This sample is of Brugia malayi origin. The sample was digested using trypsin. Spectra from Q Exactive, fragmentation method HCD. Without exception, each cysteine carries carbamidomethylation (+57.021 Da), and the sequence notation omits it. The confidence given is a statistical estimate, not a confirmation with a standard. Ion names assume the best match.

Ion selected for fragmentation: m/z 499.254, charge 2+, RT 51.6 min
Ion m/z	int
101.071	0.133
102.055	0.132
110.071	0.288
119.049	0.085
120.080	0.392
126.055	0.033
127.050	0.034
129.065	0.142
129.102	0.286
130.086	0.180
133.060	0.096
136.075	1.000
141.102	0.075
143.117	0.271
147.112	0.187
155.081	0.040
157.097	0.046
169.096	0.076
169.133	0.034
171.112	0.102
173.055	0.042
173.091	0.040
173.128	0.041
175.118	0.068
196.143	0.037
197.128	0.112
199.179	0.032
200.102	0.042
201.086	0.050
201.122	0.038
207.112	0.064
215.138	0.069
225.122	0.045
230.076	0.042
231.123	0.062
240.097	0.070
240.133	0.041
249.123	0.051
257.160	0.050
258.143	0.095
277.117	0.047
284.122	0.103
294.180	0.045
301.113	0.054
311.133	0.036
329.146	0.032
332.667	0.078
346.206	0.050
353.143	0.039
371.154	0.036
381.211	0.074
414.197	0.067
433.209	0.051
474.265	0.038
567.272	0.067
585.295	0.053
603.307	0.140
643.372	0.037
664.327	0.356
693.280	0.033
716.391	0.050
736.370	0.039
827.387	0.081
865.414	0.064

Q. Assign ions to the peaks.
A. y1 = 147.112, y2 = 294.180, y3 = 381.211, y5 = 567.272, y6 = 664.327, y6++ = 332.667, y7 = 827.387, y7++ = 414.197, b2 = 171.112, y1-H2O = 129.102, y1-NH3 = 130.086, a2 = 143.117, int(PA-CO) = 141.102, int(PA) = 169.096, int(PAD) = 284.122, int(PADS) = 371.154, immonium F = 120.080, immonium Y = 136.075

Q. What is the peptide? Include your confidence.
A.
1. GLYPADSFK, 99%

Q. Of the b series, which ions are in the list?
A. b2.